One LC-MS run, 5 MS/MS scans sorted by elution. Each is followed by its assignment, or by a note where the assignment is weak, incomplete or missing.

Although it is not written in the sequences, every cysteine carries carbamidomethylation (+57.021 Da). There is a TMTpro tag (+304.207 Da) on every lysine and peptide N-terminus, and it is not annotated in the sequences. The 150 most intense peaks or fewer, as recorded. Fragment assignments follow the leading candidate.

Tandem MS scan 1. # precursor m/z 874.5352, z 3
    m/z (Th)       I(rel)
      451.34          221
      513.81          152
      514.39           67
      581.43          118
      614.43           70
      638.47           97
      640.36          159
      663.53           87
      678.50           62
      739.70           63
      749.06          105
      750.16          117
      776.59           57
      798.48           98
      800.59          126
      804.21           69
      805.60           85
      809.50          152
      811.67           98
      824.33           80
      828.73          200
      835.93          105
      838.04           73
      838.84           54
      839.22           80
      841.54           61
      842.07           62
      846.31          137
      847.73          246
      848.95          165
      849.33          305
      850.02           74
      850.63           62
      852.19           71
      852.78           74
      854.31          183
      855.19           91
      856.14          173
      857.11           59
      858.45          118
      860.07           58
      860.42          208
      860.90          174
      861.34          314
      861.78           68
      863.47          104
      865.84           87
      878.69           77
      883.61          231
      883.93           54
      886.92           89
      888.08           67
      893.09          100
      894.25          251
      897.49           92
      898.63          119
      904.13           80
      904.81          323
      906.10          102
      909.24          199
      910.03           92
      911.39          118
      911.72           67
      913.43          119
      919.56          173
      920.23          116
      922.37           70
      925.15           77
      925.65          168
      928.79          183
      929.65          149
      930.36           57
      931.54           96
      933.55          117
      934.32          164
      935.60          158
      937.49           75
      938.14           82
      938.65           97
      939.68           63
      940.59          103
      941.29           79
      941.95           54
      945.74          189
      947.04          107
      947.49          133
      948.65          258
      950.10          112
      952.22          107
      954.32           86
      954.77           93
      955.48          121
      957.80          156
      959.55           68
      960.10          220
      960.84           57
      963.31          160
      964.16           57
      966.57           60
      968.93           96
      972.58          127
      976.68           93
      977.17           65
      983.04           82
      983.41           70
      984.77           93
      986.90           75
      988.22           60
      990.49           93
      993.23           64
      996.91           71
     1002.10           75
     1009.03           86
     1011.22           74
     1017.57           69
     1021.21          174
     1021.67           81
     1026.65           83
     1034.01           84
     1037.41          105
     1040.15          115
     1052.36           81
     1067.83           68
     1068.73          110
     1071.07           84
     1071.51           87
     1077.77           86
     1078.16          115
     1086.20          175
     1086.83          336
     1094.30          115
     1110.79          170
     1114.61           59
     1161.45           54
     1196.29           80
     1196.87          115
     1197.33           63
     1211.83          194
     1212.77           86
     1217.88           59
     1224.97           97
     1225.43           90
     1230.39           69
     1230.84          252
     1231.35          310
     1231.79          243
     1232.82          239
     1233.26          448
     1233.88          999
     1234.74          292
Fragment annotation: 451.34 = y1; 581.43 = b2; 638.47 = b3; 749.06 = y8++; 861.34 = b13-H2O++; 863.47 = b5; 883.61 = y2; 1021.21 = y13++; 1026.65 = b6; 1086.20 = b14++; 1110.79 = y4; 1211.83 = y5; 1212.77 = y5 M+1
Likeliest peptide: YLGPQYVTAITNLKK - 0.90
Modifications: only the fixed ones | Chemical formula: C104[13C]21H204N22[15N]6O31 | Theoretical neutral mass: 2620.5774 Da | Mass error: +2.4 ppm

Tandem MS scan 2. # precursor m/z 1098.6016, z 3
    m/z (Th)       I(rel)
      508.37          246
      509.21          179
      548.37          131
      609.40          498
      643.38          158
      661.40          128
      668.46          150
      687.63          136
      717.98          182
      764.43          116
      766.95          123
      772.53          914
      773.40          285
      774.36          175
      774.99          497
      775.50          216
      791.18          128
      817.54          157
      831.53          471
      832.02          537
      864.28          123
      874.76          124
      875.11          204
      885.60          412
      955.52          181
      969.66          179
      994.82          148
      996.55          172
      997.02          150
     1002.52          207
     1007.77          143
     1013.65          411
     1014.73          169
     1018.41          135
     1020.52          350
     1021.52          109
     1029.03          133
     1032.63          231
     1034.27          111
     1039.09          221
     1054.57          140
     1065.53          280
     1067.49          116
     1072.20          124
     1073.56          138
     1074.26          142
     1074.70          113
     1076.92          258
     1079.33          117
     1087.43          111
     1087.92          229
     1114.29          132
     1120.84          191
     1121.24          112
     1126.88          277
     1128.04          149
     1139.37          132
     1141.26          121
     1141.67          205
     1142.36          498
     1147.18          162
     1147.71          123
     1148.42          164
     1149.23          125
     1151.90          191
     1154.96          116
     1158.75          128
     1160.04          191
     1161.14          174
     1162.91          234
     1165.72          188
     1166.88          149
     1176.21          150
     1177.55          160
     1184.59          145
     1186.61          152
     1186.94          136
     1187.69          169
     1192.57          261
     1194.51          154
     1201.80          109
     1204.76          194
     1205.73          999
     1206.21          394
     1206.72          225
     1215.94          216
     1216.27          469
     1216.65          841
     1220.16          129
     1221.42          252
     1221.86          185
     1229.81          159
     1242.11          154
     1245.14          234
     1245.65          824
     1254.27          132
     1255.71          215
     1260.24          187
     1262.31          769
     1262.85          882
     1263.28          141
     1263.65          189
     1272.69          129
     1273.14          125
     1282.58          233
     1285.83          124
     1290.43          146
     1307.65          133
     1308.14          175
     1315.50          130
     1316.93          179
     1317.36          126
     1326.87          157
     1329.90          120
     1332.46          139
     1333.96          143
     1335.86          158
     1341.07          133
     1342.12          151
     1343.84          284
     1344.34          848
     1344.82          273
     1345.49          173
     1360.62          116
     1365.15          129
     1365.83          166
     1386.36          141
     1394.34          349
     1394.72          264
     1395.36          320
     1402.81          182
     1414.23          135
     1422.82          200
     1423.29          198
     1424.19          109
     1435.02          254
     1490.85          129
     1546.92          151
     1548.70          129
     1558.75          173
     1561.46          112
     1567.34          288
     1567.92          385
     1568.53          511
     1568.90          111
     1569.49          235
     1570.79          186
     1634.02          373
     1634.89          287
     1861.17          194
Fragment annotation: nothing assigned
Likeliest peptide: not identified

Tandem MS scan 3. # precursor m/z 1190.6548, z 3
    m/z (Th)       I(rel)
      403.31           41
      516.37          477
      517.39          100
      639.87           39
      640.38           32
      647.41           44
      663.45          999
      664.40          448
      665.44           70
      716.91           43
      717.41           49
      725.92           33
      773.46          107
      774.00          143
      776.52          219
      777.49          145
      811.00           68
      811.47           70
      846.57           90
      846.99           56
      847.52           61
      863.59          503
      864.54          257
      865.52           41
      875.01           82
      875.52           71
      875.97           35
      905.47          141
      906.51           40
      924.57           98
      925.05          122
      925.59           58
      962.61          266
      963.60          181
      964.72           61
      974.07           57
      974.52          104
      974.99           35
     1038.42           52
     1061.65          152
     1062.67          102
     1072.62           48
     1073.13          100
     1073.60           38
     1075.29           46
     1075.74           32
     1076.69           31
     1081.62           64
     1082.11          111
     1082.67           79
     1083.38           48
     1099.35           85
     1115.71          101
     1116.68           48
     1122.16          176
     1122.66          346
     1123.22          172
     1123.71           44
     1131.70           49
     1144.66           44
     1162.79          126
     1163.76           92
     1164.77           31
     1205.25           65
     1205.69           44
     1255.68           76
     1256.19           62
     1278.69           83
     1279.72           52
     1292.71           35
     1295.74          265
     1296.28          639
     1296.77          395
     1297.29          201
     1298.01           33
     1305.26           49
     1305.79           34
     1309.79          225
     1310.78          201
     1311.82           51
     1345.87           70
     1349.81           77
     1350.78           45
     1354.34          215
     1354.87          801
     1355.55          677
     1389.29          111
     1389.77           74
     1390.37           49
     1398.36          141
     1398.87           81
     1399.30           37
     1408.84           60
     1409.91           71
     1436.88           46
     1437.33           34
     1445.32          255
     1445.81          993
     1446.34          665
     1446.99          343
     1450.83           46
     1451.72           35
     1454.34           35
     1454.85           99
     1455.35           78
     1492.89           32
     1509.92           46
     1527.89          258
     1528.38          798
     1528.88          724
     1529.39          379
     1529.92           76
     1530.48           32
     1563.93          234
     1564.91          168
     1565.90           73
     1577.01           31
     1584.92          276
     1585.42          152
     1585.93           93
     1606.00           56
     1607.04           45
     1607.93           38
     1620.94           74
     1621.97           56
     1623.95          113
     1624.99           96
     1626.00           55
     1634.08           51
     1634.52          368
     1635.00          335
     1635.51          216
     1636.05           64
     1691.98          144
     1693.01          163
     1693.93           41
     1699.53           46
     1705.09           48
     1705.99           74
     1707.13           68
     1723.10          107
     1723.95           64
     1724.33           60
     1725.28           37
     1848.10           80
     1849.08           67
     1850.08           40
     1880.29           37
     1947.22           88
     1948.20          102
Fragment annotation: 403.31 = y3; 516.37 = y4; 517.39 = y4 M+1; 647.41 = b4; 663.45 = y5; 664.40 = y5 M+1; 776.52 = y6; 846.57 = y7-NH3 or b14++; 863.59 = y7; 864.54 = y7 M+1; 875.01 = b15++; 905.47 = b6; 906.51 = b6 M+1; 924.57 = b16++; 962.61 = y8; 963.60 = y8 M+1; 974.07 = b17++; 1061.65 = y9; 1062.67 = y9 M+1; 1081.62 = b19++; 1115.71 = b8; 1116.68 = b8 M+1; 1122.16 = b20-H2O++; 1162.79 = y10; 1163.76 = y10 M+1; 1278.69 = b9; 1279.72 = b9 M+1; 1295.74 = b23-H2O++; 1309.79 = y11; 1310.78 = y11 M+1; 1349.81 = b10; 1350.78 = b10 M+1; 1354.34 = b24++; 1408.84 = y12; 1445.32 = b26-H2O++; 1450.83 = b11; 1451.72 = b11 M+1; 1492.89 = y13-NH3; 1509.92 = y13; 1527.89 = b27++; 1563.93 = b12; 1564.91 = b12 M+1; 1606.00 = y14-H2O; 1607.04 = y14-H2O M+1; 1620.94 = b13; 1621.97 = b13 M+1; 1623.95 = y14; 1624.99 = y14 M+1; 1634.08 = b29++; 1691.98 = b14; 1693.01 = b14 M+1; 1723.10 = y15; 1723.95 = y15 M+1; 1848.10 = b16; 1849.08 = b16 M+1; 1947.22 = b17; 1948.20 = b17 M+1
Likeliest peptide: DAGVEEPIYATIGAGVVNTVFTVVSLFLVER - 0.99
Modifications: only the fixed ones | Chemical formula: C158[13C]7H262N36[15N]2O49 | Theoretical neutral mass: 3568.9353 Da | Mass error: +2.0 ppm | Source protein: Solute carrier family 2, facilitated glucose transporter member 3 (LOC715795, F7GR02) | Location: 337-367

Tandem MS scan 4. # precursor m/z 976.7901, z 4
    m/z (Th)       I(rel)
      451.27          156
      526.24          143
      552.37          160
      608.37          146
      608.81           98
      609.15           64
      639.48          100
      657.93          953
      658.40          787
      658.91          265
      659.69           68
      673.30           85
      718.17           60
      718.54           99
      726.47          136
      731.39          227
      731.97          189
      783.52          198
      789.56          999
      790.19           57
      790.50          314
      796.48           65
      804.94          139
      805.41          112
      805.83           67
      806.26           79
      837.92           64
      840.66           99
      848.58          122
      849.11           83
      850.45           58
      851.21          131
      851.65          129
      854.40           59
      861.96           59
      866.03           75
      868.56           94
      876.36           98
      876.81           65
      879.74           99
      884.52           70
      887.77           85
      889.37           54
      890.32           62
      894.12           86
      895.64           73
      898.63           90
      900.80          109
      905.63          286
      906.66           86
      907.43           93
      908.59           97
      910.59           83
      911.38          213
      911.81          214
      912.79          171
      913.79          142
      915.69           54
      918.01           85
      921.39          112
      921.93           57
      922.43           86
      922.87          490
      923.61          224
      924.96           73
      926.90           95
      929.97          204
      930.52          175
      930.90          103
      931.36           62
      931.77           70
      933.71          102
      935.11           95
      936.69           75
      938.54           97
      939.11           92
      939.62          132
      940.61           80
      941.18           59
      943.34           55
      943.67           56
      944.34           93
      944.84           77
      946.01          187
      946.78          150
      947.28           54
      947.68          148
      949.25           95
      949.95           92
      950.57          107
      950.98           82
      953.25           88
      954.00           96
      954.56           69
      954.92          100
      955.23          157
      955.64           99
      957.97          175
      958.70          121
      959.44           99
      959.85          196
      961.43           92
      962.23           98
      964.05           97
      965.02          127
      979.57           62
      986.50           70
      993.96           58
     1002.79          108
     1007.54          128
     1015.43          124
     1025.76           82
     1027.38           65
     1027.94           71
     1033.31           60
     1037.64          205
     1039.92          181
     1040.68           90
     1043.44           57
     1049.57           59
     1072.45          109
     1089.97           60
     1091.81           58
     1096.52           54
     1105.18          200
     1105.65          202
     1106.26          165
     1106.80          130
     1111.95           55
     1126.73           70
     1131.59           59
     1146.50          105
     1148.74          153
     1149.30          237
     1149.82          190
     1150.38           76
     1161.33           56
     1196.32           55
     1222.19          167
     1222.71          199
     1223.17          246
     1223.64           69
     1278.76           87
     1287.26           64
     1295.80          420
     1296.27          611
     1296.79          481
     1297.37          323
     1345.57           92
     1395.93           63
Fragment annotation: 451.27 = y1; 552.37 = y2; 639.48 = y3; 657.93 = b11++; 718.54 = b5; 726.47 = y4; 783.52 = y5; 789.56 = b6; 854.40 = y6; 868.56 = b7-H2O; 911.38 = y7; 1105.18 = y20++; 1148.74 = y21++; 1222.19 = y22++; 1295.80 = y23++; 1296.79 = b11-H2O; 1345.57 = y24++
Likeliest peptide: ALASAAPSQNVFFSPVSISVSLAMLSLGAGSSTK - 0.90
Modifications: only the fixed ones | Chemical formula: C162[13C]14H289N39[15N]4O53S | Theoretical neutral mass: 3903.1313 Da | Mass error: +0.0 ppm

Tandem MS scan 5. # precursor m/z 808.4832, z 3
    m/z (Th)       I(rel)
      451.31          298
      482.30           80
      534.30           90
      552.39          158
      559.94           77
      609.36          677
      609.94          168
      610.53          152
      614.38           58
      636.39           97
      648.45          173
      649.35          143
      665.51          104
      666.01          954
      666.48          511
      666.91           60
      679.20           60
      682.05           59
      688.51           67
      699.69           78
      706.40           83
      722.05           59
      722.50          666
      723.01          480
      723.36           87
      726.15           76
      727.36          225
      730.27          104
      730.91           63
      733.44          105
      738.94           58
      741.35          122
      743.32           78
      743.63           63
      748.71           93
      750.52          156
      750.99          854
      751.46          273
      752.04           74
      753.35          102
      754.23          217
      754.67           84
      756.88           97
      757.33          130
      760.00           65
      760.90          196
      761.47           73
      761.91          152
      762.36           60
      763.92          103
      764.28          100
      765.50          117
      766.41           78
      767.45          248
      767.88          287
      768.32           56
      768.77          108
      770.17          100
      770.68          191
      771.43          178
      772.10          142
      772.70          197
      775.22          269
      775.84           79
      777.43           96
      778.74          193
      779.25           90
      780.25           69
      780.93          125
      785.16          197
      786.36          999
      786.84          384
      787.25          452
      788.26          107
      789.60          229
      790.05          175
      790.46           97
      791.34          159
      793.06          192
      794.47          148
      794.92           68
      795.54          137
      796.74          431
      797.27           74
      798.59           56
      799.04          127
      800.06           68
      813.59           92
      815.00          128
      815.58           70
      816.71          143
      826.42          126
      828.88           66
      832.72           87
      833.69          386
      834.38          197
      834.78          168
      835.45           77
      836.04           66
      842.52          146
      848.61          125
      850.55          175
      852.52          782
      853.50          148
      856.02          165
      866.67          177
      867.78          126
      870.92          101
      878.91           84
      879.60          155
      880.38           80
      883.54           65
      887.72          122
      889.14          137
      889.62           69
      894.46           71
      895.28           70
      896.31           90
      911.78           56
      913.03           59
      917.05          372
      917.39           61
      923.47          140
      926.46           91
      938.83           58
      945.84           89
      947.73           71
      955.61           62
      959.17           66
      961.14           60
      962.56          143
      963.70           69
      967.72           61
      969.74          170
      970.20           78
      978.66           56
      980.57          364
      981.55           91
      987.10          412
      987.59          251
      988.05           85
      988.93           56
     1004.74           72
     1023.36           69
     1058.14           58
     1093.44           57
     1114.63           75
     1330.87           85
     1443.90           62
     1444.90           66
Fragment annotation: 451.31 = y1; 666.01 = y9++; 722.50 = b7++; 765.50 = y4; 786.36 = b8++; 852.52 = y5; 853.50 = y5 M+1; 866.67 = b2; 867.78 = b2 M+1; 980.57 = y6; 981.55 = y6 M+1; 987.10 = b12++; 1330.87 = y9; 1443.90 = b7; 1444.90 = b7 M+1
Likeliest peptide: EKARNVHQSNSLK - 0.50

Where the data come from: The sample is from Macaca mulatta. Conditions of this sample: run type: fraction series; material: seminal fluid; mixed conditions: pre-THC, moderate THC, heavy THC and post-discontinuation samples plus pooled reference. Proteins were proteolysed with trypsin. MS/MS acquired on Orbitrap Fusion. Fragment masses are of low resolution, good to about 0.5 m/z.